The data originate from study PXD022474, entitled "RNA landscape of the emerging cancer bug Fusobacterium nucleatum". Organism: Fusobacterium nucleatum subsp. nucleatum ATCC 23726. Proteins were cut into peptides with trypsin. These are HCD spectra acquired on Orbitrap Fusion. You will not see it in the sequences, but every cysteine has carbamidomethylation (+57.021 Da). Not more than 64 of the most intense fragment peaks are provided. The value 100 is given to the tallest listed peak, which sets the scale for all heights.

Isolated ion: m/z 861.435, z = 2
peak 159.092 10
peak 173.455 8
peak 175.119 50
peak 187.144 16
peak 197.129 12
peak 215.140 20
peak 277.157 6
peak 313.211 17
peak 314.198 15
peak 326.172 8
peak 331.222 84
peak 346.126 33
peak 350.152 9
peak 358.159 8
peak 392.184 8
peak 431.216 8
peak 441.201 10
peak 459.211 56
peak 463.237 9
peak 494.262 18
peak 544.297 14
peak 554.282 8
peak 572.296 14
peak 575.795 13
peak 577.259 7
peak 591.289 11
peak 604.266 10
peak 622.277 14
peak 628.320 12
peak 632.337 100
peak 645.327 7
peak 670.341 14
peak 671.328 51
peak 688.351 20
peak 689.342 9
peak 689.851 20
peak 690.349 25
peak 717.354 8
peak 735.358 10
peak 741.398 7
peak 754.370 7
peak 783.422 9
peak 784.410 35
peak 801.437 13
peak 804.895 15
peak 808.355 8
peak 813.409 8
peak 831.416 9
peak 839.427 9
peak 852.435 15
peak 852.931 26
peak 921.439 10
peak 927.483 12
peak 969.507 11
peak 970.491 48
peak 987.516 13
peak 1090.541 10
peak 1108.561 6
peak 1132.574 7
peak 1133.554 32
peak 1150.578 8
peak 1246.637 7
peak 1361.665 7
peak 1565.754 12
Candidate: ITEDLYWIGANDRR (99%)
Modified residues: none
Molecular formula: C76H116N22O24
Matched intensity: 85%
Bond coverage: 10 of 13
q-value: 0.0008
From protein: Metallo-beta-lactamase domain protein (HMPREF0397_1186, D5RDA1)
Position in protein: 7-20
Measured neutral mass: 1720.855 Da
Order not fixed by the main ion series: G9-D12
Matched peaks: [(159.092, "W immonium"), (175.119, "y1+"), (187.144, "a2+"), (197.129, "b2-H2O+"), (215.140, "b2+"), (277.157, "int. LY"), (313.211, "y2-H2O+"), (314.198, "y2-NH3+"), (326.172, "b3-H2O+"), (331.222, "y2+"), (346.126, "int. TED"), (350.152, "int. YW"), (392.184, "int. DLY"), (431.216, "a4+"), (441.201, "b4-H2O+"), (459.211, "b4+"), (463.237, "int. LYW"), (494.262, "y8++"), (544.297, "a5+"), (554.282, "b5-H2O+"), (572.296, "b5+"), (575.795, "y9++"), (632.337, "y10++"), (670.341, "y6-H2O+"), (671.328, "y6-NH3+"), (688.351, "y6+"), (689.851, "y11++"), (690.349, "y11++ isotope"), (717.354, "b6-H2O+"), (735.358, "b6+"), (754.370, "y12++"), (783.422, "y7-H2O+"), (784.410, "y7-NH3+"), (801.437, "y7+"), (804.895, "y13++"), (852.435, "p-H2O++"), (852.931, "p-NH3++"), (921.439, "b7+"), (969.507, "y8-H2O+"), (970.491, "y8-NH3+"), (987.516, "y8+"), (1132.574, "y9-H2O+"), (1133.554, "y9-NH3+"), (1150.578, "y9+"), (1246.637, "y10-NH3+"), (1361.665, "y11-NH3+")]